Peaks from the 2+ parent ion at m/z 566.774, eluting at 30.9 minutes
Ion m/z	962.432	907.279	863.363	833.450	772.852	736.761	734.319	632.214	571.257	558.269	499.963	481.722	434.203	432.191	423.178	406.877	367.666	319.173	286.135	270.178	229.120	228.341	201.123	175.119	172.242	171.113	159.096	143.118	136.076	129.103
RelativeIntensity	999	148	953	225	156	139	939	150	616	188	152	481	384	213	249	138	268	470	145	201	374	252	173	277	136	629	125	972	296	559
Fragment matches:
136.076,Y immonium
143.118,a2+
171.113,b2+
175.119,y1+
201.123,VE-CO internal
229.120,VE internal
270.178,b3+
286.135,y5++
319.173,y3+
367.666,y6++
423.178,y7-H2O++
432.191,y7++
434.203,y4+
481.722,y8++
558.269,parent-NH3++
571.257,y5+
734.319,y6+
863.363,y7+
962.432,y8+
Peptide call: AVVEYHDGSR
Chance of being right: 0.99
Other contenders: none close
Mods: none
Calculated mass: 1131.5309 Da
Share of listed intensity explained: 80%
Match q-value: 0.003
Species: Mus musculus
Precursor neutral mass: 1131.533 Da
Order taken from the database: A1-V2, G8-S9

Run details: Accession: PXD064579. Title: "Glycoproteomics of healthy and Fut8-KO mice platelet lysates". This sample is of Mus musculus origin. Experimental condition: material: platelet lysate; extract: HILIC glycopeptide enrichment of tryptic peptides. Digestion of the proteins employed trypsin. Instrument: Orbitrap Exploris 480, HCD.